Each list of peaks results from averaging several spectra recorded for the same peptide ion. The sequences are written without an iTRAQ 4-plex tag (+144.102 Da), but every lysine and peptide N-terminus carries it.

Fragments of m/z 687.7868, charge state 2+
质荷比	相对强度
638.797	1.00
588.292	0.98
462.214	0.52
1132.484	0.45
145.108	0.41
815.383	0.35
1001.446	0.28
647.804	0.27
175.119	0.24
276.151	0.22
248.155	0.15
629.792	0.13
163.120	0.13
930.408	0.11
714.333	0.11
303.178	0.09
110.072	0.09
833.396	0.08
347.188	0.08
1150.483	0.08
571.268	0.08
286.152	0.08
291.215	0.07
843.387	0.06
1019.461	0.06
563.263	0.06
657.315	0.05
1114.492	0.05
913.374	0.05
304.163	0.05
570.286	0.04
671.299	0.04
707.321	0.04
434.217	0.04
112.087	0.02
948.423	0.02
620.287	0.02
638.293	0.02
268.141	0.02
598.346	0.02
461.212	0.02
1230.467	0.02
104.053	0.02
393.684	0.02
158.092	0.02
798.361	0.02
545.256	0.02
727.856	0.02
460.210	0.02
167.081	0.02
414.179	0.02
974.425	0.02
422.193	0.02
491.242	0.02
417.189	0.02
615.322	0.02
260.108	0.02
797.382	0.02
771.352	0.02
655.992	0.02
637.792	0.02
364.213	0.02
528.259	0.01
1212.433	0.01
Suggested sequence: MADTGS(+79.97)PGMQR
Match probability: 0.99
Mods: phosphorylation on S6; Monoisotopic mass: 1373.5591 Da; Intensity explained: 73%; Cleavages seen: 10 of 10; Protein: Kinesin-like protein KIF1B (Kif1b, Q60575); Location: 1449-1459; Species: Mus musculus
Peak assignments: 104.053: imm M | 112.087: imm R-17 | 145.108: cleaved tag | 158.092: y1-17 | 175.119: y1 | 248.155: a1 | 260.108: int(MQ) | 276.151: b1 | 286.152: y2-17 | 303.178: y2 | 347.188: b2 | 414.179: int(PGMQ) | 417.189: y3-17 | 434.217: y3 | 462.214: b3 | 491.242: y4 | 545.256: b4-18 | 563.263: b4 | 571.268: y5-17 | 588.292: y5 | 620.287: b5 | 638.797: parent-98^2+ | 657.315: y6-98 | 714.333: y7-98 | 815.383: y8-98 | 843.387: b8-98 | 913.374: y8 | 930.408: y9-98 | 974.425: b9-98 | 1001.446: y10-98

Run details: The sample was taken from Mus musculus. Fragmentation mode: HCD.